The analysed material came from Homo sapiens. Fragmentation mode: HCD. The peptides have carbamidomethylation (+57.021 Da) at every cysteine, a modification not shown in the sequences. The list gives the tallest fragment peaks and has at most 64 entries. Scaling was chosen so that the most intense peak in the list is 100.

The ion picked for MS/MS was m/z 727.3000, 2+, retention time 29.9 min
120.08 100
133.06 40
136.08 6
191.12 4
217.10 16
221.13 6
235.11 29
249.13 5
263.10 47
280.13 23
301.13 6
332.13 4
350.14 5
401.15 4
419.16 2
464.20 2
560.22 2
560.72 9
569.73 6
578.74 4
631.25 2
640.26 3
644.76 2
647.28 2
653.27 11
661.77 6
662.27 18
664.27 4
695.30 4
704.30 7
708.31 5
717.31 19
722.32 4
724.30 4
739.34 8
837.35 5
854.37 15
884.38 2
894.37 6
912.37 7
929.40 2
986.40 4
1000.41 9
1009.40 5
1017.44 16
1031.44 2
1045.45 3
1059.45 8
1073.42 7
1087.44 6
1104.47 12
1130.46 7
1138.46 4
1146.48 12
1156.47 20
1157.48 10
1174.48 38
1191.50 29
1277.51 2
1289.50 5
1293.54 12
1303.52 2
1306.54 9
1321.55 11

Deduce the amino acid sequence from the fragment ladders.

The precursor appears at m/z 727.3000 with charge 2+; its neutral mass is 1452.585 Da.

Series: y; read from: C-terminus; start: water plus a proton (19.018):
y1 133.06: +114.04 = N
y2 280.13: +147.07 = F
y ion 739.34: +459.21 = a gap of unknown composition
y ion 854.37: +115.03 = D
y ion 1017.44: +163.07 = Y
y ion 1104.47: +87.03 = S
y ion 1191.50: +87.03 = S
y ion 1306.54: +115.04 = D
Interval from the last y ion to the full peptide (MH+): 147.05 = F

b fragments, read from the N-terminus, starting with one proton (1.007):
b2 263.10: +262.09 = a gap that could be D + F, or M + M
b3 350.14: +87.04 = S
b ion 986.40: +636.26 = a gap of unknown composition
b ion 1073.42: +87.02 = S
b ion 1174.48: +101.06 = T
b ion 1321.55: +147.07 = F
Between the last b ion and the whole peptide (MH+ - H2O): 114.03 = N

Between the cleavages of b 986.40 and y 739.34, by the precursor mass: 271.14 = a gap that could be D + R

Together the steps give FDSSYD[gap 271.14]STFN, with each open stretch written as its mass.

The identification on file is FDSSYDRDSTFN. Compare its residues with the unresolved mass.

271.14 = RD (calculated 271.128)
The peptide's calculated mass is 1452.579 Da.

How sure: firm
Fragment annotation:
m/z 120.08: immonium F
m/z 133.06: y1
m/z 136.08: immonium Y
m/z 221.13: internal TF-CO
m/z 235.11: a2
m/z 249.13: internal TF
m/z 263.10: b2
m/z 280.13: y2
m/z 332.13: b3-H2O
m/z 350.14: b3
m/z 419.16: b4-H2O
m/z 578.74: b10-H2O++
m/z 644.76: y11-H2O++
m/z 722.32: y6-NH3
m/z 739.34: y6
m/z 837.35: y7-NH3
m/z 854.37: y7
m/z 986.40: b8
m/z 1000.41: y8-NH3
m/z 1017.44: y8
m/z 1073.42: b9
m/z 1087.44: y9-NH3
m/z 1104.47: y9
m/z 1146.48: a10
m/z 1156.47: b10-H2O
m/z 1174.48: b10
m/z 1191.50: y10
m/z 1289.50: y11-NH3
m/z 1293.54: a11
m/z 1306.54: y11
m/z 1321.55: b11